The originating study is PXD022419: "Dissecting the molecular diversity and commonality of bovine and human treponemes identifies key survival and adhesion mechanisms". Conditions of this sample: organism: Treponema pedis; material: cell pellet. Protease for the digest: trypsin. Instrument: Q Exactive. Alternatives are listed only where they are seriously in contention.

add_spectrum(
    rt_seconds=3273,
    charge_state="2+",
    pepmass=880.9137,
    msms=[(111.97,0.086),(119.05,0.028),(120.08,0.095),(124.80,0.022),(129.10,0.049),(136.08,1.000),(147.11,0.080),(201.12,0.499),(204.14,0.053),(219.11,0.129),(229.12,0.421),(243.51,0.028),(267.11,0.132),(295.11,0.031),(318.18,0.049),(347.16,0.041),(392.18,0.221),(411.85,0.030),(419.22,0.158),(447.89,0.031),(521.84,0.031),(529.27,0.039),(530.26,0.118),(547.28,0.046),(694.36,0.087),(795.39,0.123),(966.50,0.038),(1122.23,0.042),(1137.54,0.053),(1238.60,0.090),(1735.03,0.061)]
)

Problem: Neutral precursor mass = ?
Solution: 1759.813 Da, the result of (m/z minus 1.00728) times 2.

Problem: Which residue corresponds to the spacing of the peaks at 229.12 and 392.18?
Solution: Observed difference: 163.06. Matching residue: tyrosine (Y). Residue mass: 163.06.

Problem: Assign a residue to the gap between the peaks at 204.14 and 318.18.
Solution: The spacing of 114.04 matches asparagine (N), whose residue mass is 114.04.

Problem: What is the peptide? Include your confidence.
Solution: DIYMTGDGLTFQTNGK
Estimated confidence: 0.99

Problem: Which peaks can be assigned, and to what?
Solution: 120.08 is imm. F; 129.10 is y1-H2O+; 136.08 is imm. Y; 147.11 is y1+; 201.12 is a2+; 204.14 is y2+; 229.12 is b2+; 267.11 is int(YM-CO); 295.11 is int(YM); 318.18 is y3+; 392.18 is b3+; 419.22 is y4+; 529.27 is y5-H2O+; 530.26 is y5-NH3+; 547.28 is y5+; 694.36 is y6+; 795.39 is y7+; 1137.54 is y11+; 1238.60 is y12+

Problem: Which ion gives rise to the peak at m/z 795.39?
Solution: m/z 795.39 is identified as y7+, representing the last 7 residues (TFQTNGK), charge 1+.

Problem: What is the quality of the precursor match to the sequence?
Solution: With a calculated m/z of 880.9116, the error comes to +2.4 ppm.

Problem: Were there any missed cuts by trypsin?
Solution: No.

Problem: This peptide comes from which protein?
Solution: Uncharacterized protein (TPE_2369, S6A1Q5, Treponema pedis), residues 49 to 64.